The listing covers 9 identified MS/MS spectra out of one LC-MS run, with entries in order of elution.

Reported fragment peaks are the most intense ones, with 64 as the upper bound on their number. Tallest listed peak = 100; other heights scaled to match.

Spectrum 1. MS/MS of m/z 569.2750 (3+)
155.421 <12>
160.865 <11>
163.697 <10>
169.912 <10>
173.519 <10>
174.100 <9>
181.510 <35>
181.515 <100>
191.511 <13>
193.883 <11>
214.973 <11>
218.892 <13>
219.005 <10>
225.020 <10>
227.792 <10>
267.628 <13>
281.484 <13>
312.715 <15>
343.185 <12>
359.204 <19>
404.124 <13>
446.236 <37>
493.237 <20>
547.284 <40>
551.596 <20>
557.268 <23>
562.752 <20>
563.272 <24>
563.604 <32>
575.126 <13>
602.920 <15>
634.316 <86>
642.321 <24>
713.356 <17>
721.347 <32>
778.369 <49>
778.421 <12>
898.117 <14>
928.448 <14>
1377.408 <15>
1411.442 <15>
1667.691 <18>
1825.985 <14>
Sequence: AGKAEAGGATNGSSTSSPR (90%)
Elemental formula: C66H112N24O29
Precursor error: +0.3 ppm
Share of listed intensity explained: 43%
Bonds covered: 8 of 18
Source protein: PLAT domain-containing protein (CHLRE_03g166800v5, A0A2K3DWS6)
Protein positions: 396-414
Ions assigned: {"y3": 359.204, "y4": 446.236, "y5": 547.284, "y6": 634.316, "y7": 721.347, "y8": 778.369, "b8": 642.321, "b9": 713.356, "b11": 928.448, "b12++": 493.237, "precursor-H2O+++": 563.272, "precursor-NH3+++": 563.604}

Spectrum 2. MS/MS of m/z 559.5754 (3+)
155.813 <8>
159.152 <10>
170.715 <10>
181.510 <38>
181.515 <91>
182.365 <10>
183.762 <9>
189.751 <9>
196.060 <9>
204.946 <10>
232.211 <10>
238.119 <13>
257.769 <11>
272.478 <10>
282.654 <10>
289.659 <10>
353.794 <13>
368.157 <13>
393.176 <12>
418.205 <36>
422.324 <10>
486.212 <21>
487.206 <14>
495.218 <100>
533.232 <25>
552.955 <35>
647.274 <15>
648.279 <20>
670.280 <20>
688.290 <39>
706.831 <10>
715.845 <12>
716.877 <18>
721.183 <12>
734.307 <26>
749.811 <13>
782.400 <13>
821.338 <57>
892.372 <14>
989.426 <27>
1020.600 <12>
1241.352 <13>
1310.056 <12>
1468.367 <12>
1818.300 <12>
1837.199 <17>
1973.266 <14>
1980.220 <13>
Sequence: AAGGSASGEPASSNDGGER (90%)
Elemental formula: C63H101N23O31
Precursor error: +0.6 ppm
Share of listed intensity explained: 40%
Bonds covered: 7 of 18
Source protein: HTH La-type RNA-binding domain-containing protein (CHLRE_10g441200v5, A0A2K3DAI3)
Protein positions: 114-132
Ions assigned: {"y4": 418.205, "y5": 533.232, "y6": 647.274, "y7": 734.307, "y8": 821.338, "y9": 892.372, "y10": 989.426, "y10++": 495.218, "b9": 688.290, "y10-H2O++": 486.212, "b9-H2O": 670.280}

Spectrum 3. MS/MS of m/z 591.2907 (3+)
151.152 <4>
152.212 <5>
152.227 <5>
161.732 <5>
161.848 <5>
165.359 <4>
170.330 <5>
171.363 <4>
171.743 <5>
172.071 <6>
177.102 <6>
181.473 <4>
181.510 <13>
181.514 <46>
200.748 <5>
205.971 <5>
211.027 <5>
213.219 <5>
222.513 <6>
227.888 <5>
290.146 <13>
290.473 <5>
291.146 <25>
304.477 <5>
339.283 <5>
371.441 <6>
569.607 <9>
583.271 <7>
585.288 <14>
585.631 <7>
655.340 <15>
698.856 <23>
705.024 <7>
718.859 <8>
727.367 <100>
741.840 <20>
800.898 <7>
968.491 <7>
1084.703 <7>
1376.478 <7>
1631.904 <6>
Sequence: GGGFGSQGRPQQSQQPR (90%)
Elemental formula: C72H114N28O25
Precursor error: -0.4 ppm
Share of listed intensity explained: 44%
Bonds covered: 5 of 16
Source protein: ubiquitinyl hydrolase 1 (CHLRE_05g234850v5, A0A2K3DSQ8)
Protein positions: 84-100
Ions assigned: {"y8": 968.491, "y11++": 655.340, "y12++": 698.856, "y13++": 727.367, "y14++": 800.898, "b3": 172.071, "y13-NH3++": 718.859, "b15-H2O++": 741.840, "precursor-H2O+++": 585.288}

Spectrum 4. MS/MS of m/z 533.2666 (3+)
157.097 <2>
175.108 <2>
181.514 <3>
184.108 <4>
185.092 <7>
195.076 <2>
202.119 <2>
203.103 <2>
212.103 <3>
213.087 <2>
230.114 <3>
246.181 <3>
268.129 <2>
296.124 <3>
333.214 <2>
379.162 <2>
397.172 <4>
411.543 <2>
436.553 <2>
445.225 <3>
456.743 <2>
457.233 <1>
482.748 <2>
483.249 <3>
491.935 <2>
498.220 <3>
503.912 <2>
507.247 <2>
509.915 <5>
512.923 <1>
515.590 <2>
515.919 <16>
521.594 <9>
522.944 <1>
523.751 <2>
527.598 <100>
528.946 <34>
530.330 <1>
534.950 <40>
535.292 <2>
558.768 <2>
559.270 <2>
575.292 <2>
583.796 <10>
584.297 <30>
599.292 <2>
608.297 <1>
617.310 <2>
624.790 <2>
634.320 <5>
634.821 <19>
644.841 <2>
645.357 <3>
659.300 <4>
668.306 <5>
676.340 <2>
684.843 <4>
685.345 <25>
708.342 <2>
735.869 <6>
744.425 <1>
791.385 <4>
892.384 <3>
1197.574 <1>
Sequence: QTTTTTTRGDAMSVK (99%)
Elemental formula: C63H112N20O26S
Precursor error: +0.1 ppm
Share of listed intensity explained: 10%
Bonds covered: 7 of 14
Source protein: Uncharacterized protein (CHLRE_05g234640v5, A0A2K3DSM6)
Protein positions: 2742-2756
Ions assigned: {"y2": 246.181, "y3": 333.214, "y5": 535.292, "y9++": 482.748, "y11++": 583.796, "y12++": 634.320, "y13++": 684.843, "b2": 230.114, "b2-H2O": 212.103, "b2-NH3": 213.087, "b11-H2O++": 558.768, "a2": 202.119}

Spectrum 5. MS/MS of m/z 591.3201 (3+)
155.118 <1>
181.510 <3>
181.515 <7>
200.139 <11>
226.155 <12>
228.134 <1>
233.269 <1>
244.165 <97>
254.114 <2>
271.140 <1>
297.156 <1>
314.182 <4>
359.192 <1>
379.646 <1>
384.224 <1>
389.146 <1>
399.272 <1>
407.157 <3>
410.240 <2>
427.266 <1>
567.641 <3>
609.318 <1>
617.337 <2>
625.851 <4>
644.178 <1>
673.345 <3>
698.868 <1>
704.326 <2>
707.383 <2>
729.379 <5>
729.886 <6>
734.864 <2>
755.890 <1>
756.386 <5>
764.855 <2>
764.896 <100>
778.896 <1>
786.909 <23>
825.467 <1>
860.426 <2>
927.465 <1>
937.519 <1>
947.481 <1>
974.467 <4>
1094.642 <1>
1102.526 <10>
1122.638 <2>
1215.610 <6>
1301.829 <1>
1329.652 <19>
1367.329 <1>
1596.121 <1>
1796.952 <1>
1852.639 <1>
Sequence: AKNIQNRPTVQYDPK (99%)
Elemental formula: C77H126N24O24
Precursor error: +0.4 ppm
Share of listed intensity explained: 79%
Bonds covered: 10 of 14
Source protein: Kinesin motor domain-containing protein (CHLRE_19g750197v5, A0A2K3CNE1)
Protein positions: 453-467
Ions assigned: {"y2": 244.165, "y3": 359.192, "y8": 947.481, "y10++": 609.318, "y11++": 673.345, "y12++": 729.886, "y13++": 786.909, "y14+++": 567.641, "b2": 200.139, "b3": 314.182, "b4": 427.266, "b7": 825.467, "b10": 1122.638, "b11++": 625.851, "b12++": 707.383, "b13++": 764.896, "y2-H2O": 226.155, "b3-NH3": 297.156, "b4-NH3": 410.240, "b11-NH3++": 617.337, "b12-NH3++": 698.868, "b13-H2O++": 755.890, "b13-NH3++": 756.386, "a4": 399.272, "a10": 1094.642, "int NI": 228.134, "int QYD": 407.157, "int PTVQYD": 704.326}

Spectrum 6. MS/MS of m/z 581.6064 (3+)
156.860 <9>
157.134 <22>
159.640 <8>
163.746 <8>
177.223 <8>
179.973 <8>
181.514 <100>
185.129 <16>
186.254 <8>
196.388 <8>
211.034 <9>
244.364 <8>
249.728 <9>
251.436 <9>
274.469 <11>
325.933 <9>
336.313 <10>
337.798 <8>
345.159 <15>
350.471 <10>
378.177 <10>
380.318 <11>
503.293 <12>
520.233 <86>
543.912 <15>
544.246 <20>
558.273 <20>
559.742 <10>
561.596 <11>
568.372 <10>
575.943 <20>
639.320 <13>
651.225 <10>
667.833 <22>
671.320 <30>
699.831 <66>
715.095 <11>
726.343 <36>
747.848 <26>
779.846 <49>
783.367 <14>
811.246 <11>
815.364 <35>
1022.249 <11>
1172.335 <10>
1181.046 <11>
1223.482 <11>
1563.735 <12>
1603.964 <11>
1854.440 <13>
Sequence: LAC[Carbamidomethyl]GPEGM[Oxidation]HRDVTQR (90%)
Elemental formula: C69H115N25O24S2
Precursor error: -0.8 ppm
Share of listed intensity explained: 50%
Bonds covered: 6 of 14
Source protein: Leucine--tRNA ligase (CHLRE_06g293582v5, A0A2K3DQF5)
Protein positions: 227-241
Ions assigned: {"y4": 503.293, "y9++": 558.273, "y11++": 671.320, "y12++": 699.831, "y13++": 779.846, "y13+++": 520.233, "y14++": 815.364, "y14+++": 543.912, "b2": 185.129, "b3": 345.159, "y11-CH4SO++": 639.320, "y12-CH4SO++": 667.833, "y13-CH4SO++": 747.848, "y14-CH4SO++": 783.367, "a2": 157.134, "y14+++ isotope": 544.246}

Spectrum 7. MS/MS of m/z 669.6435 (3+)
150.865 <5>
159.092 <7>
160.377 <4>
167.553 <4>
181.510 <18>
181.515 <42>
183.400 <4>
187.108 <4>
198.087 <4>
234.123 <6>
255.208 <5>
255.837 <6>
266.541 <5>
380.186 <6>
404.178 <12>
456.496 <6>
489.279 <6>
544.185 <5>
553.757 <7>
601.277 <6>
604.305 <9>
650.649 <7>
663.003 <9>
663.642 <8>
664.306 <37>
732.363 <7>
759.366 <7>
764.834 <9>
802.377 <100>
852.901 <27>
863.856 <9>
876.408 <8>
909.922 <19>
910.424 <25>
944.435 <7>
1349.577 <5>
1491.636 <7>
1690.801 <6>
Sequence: TSNTPSTDREAGWDVASGR (90%)
Elemental formula: C81H127N27O33
Precursor error: -0.1 ppm
Share of listed intensity explained: 47%
Bonds covered: 5 of 18
Source protein: Uncharacterized protein (CHLRE_09g400850v5, A0A2K3DCU6)
Protein positions: 571-589
Ions assigned: {"y5": 489.279, "y6": 604.305, "y15++": 802.377, "y16++": 852.901, "y17++": 909.922, "b4": 404.178, "y18-H2O++": 944.435, "precursor-H2O+++": 663.642, "imm. W": 159.092, "y17++ isotope": 910.424}

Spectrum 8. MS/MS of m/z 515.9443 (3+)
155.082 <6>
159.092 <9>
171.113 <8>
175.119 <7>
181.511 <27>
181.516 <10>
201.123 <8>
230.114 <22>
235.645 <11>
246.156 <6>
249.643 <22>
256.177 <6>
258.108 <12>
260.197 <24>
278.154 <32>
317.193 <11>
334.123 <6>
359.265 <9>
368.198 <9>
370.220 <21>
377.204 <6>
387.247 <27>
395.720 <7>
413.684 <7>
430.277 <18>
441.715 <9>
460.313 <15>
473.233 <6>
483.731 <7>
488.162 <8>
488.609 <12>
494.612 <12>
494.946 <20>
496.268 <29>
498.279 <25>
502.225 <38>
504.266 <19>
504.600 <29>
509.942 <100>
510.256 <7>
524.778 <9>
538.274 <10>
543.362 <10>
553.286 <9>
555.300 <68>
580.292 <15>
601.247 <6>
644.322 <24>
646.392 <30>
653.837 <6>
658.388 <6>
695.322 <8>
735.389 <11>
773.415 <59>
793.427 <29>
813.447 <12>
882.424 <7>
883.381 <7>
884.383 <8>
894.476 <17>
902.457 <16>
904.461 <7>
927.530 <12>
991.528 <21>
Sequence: RVNQGPTM[Oxidation]WTVLK (99%)
Elemental formula: C68H112N20O19S
Precursor error: -1.5 ppm
Share of listed intensity explained: 61%
Bonds covered: 10 of 12
Source protein: Flagellar associated protein (CHLRE_06g285900v5, A0A2K3DQ36)
Protein positions: 2054-2066
Ions assigned: {"y2": 260.197, "y3": 359.265, "y4": 460.313, "y5": 646.392, "y6": 793.427, "y7": 894.476, "y8": 991.528, "y8++": 496.268, "y9++": 524.778, "b2": 256.177, "b3": 370.220, "b4": 498.279, "b4++": 249.643, "b5": 555.300, "b5++": 278.154, "b7++": 377.204, "y8-CH4SO": 927.530, "y10-NH3++": 580.292, "b5-NH3": 538.274, "b7-H2O": 735.389, "b7-H2O++": 368.198, "b8-H2O": 882.424, "b8-H2O++": 441.715, "precursor-CH4SO+++": 494.612, "precursor-H2O+++": 509.942, "precursor++": 773.415, "int GP": 155.082, "int TV": 201.123, "int M[Oxidation]W": 334.123, "imm. W": 159.092, "precursor-CH4SO+++ isotope": 494.946}

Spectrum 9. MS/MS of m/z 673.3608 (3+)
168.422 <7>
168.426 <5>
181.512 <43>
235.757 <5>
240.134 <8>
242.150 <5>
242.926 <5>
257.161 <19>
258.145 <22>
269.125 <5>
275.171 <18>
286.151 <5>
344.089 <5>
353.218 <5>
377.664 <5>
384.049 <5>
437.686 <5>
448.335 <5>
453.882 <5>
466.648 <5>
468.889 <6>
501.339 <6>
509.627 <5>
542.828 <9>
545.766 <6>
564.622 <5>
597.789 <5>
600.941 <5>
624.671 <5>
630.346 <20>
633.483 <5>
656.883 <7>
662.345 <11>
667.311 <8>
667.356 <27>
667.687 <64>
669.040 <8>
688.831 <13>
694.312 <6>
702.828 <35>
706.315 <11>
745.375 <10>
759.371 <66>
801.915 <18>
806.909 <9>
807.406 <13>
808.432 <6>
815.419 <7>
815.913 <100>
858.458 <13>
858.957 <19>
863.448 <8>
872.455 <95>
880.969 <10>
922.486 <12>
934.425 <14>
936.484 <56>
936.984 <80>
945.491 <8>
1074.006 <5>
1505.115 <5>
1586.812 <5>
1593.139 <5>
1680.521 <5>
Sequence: ERQYEIDRENAILLQK (99%)
Elemental formula: C87H144N26O29
Precursor error: +0.7 ppm
Share of listed intensity explained: 73%
Bonds covered: 11 of 15
Source protein: Uncharacterized protein (CHLRE_12g484900v5, A0A2K3D1R4)
Protein positions: 62-77
Ions assigned: {"y2": 275.171, "y4": 501.339, "y9++": 542.828, "y11++": 656.883, "y15+++": 630.346, "b2": 286.151, "b5": 706.315, "b7": 934.425, "b8++": 545.766, "b10++": 667.311, "b11++": 702.828, "b12++": 759.371, "b13++": 815.913, "b14++": 872.455, "b15++": 936.484, "y2-H2O": 257.161, "y2-NH3": 258.145, "y14-NH3++": 858.458, "b2-NH3": 269.125, "b11-NH3++": 694.312, "b13-H2O++": 806.909, "b13-NH3++": 807.406, "b14-H2O++": 863.448, "precursor-H2O+++": 667.356, "precursor-NH3+++": 667.687, "int LQ": 242.150, "y14-NH3++ isotope": 858.957, "b15++ isotope": 936.984}

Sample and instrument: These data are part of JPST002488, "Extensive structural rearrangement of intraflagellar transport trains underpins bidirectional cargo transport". Derived from Chlamydomonas reinhardtii. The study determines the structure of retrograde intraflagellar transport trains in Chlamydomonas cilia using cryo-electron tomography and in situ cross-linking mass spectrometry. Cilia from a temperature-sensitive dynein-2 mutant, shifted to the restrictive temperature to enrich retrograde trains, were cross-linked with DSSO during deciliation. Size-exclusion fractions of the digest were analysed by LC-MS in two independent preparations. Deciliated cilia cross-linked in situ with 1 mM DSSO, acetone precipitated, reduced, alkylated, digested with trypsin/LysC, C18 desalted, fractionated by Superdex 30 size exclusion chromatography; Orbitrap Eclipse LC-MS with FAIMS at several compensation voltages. Proteins were proteolysed with trypsin. MS used: Orbitrap Eclipse.